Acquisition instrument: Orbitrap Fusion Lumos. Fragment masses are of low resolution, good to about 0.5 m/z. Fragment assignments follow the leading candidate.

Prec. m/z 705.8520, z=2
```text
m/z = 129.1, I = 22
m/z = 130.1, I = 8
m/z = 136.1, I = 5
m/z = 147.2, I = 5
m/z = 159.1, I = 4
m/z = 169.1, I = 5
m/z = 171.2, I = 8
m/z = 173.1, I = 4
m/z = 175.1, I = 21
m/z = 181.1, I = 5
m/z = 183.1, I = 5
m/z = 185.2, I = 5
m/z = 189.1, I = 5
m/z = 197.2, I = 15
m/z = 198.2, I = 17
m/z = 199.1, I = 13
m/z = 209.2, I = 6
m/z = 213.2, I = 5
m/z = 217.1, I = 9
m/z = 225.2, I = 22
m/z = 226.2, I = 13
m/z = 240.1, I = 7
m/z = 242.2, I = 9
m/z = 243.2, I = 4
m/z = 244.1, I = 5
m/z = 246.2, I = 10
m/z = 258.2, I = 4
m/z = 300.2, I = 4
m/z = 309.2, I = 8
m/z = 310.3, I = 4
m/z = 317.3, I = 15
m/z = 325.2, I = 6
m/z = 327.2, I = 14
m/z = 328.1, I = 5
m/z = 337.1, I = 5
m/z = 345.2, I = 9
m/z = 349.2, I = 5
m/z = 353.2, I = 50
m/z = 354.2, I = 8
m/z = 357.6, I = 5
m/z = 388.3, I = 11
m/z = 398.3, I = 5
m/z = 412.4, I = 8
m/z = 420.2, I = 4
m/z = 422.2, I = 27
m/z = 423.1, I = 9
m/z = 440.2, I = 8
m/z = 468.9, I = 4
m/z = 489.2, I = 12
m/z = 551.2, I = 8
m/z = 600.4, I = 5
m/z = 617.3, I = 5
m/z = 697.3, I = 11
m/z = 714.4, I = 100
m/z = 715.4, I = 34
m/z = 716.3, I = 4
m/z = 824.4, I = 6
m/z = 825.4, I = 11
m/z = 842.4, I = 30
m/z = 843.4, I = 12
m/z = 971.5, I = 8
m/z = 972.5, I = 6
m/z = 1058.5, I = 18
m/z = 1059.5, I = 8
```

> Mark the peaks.
175.1: y1
246.2: y2
317.3: y3
388.3: y4
489.2: y5
617.3: y6
309.2: y6 2+
714.4: y7
842.4: y8
971.5: y9
1058.5: y10
225.2: b2
353.2: b3
440.2: b4
600.4: y6-NH3
824.4: y8-H2O
825.4: y8-NH3
422.2: b4-H2O
551.2: b5-H2O
197.2: a2
325.2: a3
412.4: a4
354.2: b3 M+1
423.1: b4-H2O M+1
715.4: y7 M+1
843.4: y8 M+1
972.5: y9 M+1
1059.5: y10 M+1

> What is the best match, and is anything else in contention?
#1 (-17.03)-QLQSEQPQTAAAR 99%

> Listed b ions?
b2, b3 and b4.

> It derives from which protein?
V-type proton ATPase subunit H (Atp6v1h, Q8BVE3), residues 470 to 482.